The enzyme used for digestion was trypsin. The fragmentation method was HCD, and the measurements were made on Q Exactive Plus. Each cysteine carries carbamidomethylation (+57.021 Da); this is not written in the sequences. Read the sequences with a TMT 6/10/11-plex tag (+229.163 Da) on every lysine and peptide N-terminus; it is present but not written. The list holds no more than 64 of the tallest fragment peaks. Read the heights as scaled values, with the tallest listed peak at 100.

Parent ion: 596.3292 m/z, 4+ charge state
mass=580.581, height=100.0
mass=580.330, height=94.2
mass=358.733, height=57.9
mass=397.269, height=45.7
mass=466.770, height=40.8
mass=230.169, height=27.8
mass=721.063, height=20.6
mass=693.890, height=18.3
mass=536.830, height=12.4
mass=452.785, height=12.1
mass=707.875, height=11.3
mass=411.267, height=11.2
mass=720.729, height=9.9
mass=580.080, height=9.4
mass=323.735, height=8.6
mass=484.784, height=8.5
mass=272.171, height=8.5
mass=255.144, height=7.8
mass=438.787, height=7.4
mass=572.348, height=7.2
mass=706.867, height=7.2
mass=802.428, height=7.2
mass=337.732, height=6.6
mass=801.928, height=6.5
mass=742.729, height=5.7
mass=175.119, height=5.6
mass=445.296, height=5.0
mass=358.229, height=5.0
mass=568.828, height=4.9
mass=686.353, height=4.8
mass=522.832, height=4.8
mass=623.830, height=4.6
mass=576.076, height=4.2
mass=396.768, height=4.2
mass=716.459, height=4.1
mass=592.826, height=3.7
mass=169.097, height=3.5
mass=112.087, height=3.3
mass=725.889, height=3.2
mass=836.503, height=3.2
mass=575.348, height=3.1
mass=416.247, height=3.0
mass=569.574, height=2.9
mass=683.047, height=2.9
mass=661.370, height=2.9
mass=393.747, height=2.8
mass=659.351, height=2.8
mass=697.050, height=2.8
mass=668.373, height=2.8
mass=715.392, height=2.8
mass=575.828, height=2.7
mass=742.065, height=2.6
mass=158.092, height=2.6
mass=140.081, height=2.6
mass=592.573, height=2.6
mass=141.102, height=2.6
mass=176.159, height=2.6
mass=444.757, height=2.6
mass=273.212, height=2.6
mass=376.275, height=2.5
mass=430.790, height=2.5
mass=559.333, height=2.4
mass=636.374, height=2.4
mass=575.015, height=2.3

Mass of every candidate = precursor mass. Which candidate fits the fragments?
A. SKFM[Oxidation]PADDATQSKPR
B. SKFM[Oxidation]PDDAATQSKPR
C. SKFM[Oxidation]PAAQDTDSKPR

The answer is C, SKFM[Oxidation]PAAQDTDSKPR. Matched b and y ions: 11 for A, 9 for B and 15 for C.

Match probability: 99%
Ion assignments: [(112.09, "Imm-R-NH3"), (158.09, "y1-NH3"), (175.12, "y1"), (230.17, "tag ion"), (255.14, "y2-NH3"), (272.17, "y2"), (337.73, "b2 2+"), (358.73, "y4 2+"), (411.27, "b3 2+"), (416.25, "y5 2+"), (466.77, "y6 2+"), (484.78, "b4 2+"), (568.83, "b6 2+"), (580.33, "prec-CH4SO 4+"), (580.58, "prec-CH4SO 4+ iso1"), (623.83, "y9 2+"), (659.35, "y10 2+"), (661.37, "int TDSK"), (668.37, "b8 2+"), (707.88, "y11 2+"), (716.46, "y4"), (725.89, "b9 2+")]